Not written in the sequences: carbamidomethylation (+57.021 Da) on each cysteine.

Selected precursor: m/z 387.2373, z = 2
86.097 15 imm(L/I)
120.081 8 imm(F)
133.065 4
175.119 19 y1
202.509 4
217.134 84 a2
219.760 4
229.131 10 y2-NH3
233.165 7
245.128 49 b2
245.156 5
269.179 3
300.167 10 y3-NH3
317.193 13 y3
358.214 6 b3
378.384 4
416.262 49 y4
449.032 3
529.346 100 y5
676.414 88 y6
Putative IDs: {"PFIVAAR": "99%"}
Elemental formula: C37H60N10O8
Theoretical neutral mass: 772.4596 Da
Mass error: +0.6 ppm
Backbone bonds with an ion: 5 of 6
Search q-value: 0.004
Protein match: Uncharacterized protein (RvY_17634-1, A0A1D1W2V1)
Organism: Ramazzottius varieornatus
Specificity: one end was not made by the enzyme

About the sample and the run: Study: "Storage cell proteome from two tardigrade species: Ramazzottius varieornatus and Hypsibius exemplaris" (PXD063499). Species in the dataset: Ramazzottius varieornatus and Hypsibius exemplaris. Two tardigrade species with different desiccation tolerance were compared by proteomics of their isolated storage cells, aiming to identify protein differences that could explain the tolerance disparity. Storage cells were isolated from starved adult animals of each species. Peptides were produced with trypsin as the protease. Recorded with HCD fragmentation (instrument: Orbitrap Exploris 480).